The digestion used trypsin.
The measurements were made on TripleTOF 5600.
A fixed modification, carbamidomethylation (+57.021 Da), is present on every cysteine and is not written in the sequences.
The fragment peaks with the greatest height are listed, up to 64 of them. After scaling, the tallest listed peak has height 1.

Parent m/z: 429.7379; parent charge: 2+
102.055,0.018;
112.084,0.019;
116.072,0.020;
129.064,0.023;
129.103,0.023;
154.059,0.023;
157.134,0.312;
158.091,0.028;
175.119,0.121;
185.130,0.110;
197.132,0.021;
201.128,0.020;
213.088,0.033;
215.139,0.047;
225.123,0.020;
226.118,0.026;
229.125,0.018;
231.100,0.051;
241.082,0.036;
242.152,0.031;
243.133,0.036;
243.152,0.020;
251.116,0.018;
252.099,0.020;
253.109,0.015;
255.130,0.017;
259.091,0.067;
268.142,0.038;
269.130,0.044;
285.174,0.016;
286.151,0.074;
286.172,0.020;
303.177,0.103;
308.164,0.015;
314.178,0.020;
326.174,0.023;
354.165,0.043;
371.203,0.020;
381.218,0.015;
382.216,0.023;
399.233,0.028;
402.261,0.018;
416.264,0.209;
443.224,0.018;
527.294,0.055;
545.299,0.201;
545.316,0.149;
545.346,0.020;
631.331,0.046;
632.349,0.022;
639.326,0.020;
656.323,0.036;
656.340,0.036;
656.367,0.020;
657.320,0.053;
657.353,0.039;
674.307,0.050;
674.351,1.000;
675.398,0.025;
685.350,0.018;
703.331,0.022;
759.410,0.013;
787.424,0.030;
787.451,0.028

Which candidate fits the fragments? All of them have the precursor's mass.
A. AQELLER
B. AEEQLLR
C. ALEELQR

Select C (ALEELQR).

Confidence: 99%
Peak identities: 175.119 is y1+; 303.177 is y2+; 416.264 is y3+; 545.299 is y4+; 674.351 is y5+; 787.424 is y6+; 185.130 is b2+; 158.091 is y1-NH3+; 286.151 is y2-NH3+; 399.233 is y3-NH3+; 527.294 is y4-H2O+; 656.340 is y5-H2O+; 657.320 is y5-NH3+; 157.134 is a2+; 286.172 is a3+; 215.139 is internal-LE-CO; 225.123 is internal-LE-H2O; 241.082 is internal-EE-H2O; 243.133 is internal-LE; 259.091 is internal-EE; 102.055 is E immonium